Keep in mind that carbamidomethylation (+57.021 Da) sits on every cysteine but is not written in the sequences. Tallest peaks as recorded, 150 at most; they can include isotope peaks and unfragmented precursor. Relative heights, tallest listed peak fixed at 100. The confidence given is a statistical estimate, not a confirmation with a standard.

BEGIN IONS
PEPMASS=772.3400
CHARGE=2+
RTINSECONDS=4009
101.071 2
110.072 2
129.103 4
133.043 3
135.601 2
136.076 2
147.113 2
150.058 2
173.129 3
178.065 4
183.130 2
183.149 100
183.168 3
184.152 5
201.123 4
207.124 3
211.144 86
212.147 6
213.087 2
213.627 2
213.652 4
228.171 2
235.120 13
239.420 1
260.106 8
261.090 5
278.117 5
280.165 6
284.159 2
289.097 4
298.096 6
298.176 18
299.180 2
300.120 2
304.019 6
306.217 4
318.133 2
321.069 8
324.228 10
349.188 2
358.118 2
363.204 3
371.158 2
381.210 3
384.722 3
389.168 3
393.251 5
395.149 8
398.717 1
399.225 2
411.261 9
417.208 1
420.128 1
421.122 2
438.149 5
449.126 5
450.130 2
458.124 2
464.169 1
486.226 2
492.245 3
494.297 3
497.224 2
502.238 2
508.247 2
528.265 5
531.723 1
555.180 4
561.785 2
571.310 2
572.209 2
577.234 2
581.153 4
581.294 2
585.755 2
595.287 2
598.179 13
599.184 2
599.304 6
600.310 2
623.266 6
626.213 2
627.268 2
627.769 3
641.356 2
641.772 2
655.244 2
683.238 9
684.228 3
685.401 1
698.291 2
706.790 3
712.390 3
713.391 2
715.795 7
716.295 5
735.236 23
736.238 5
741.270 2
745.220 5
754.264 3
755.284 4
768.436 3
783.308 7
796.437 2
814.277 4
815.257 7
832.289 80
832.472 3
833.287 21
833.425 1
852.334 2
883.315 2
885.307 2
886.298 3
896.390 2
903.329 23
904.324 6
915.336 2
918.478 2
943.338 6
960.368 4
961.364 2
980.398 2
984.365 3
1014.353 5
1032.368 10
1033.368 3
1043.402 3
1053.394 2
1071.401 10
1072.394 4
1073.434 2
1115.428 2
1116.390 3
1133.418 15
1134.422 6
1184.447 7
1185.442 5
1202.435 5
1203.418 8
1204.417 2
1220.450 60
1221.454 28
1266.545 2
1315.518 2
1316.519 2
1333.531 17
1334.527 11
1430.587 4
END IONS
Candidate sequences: {"LPISTEAPHCCQM": "99%"}
Molecular formula: C63H102N18O21S3
Monoisotopic mass: 1542.6629 Da
Precursor mass error: +1.6 ppm
Intensity explained: 78%
Cleavages seen: 12 of 12
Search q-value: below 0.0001
Precursor neutral mass: 1542.665 Da
What each peak is: 183.149 [a2], 211.144 [b2], 832.289 [y6], 1220.450 [y10], 1221.454 [y10+i], 735.236 [y5], 903.329 [y7], 833.287 [y6+i], 298.176 [int(PIS)], 1333.531 [y11], 1133.418 [y9], 598.179 [y4], 235.120 [int(PH)], 1334.527 [y11+i], 324.228 [b3], 1032.368 [y8], 683.238 [int(PHCCQ)], 411.261 [b4], 321.069 [int(CC)], 1203.418 [y10-17], 260.106 [y2-18], 395.149 [int(PHC)], 715.795 [y12^2], 815.257 [y6-17], 280.165 [int(PIS-18)], 599.304 [int(PISTEA)], 1134.422 [y9+i], 212.147 [b2+i], 298.096 [int(HC)], 1202.435 [y10-18], 261.090 [y2-17], 716.295 [y12^2+i], 1014.353 [y8-18], 278.117 [y2], 449.126 [int(CCQ)], 393.251 [b4-18], 736.238 [y5+i], 528.265 [int(PISTE)], 438.149 [y3], 184.152 [a2+i], 555.180 [int(PHCC)], 289.097 [int(CQ)], 1430.587 [y12], 306.217 [b3-18], 201.123 [int(IS)], 581.153 [y4-17], 207.124 [int(PH-28)], 1033.368 [y8+i], 173.129 [int(IS-28)], 389.168 [int(STEA)], 712.390 [b7], 494.297 [b5-18], 1116.390 [y9-17], 706.790 [y12-18^2], 886.298 [y7-17], 133.043 [imm. C(cam)], 599.184 [y4+i], 1315.518 [y11-18], 1204.417 [y10-17+i], 110.072 [imm. H], 641.356 [b6], 458.124 [int(HCC)], 421.122 [y3-17], 101.071 [imm. Q], 399.225 [int(PIST)], 713.391 [b7+i], 1316.519 [y11-18+i], 299.180 [int(PIS)+i], 600.310 [int(PISTEA)+i], 150.058 [y1], 450.130 [int(CCQ)+i]

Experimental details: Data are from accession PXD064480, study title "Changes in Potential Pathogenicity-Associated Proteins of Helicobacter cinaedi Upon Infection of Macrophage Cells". Source species: Helicobacter cinaedi CCUG 18818 = ATCC BAA-847. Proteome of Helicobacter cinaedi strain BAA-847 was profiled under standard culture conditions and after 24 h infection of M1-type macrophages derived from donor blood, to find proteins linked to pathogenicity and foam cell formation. Bacterial cells lysed in SDS/urea, reduced with DTT, alkylated with iodoacetamide, trypsin digested, StageTip desalted; nanoLC on 50 cm C18 column, Q Exactive HF-X DDA top-15 HCD; Mascot and X! Tandem search. Recorded for this sample: strain: ATCC BAA-847. Peptides were produced with trypsin as the protease.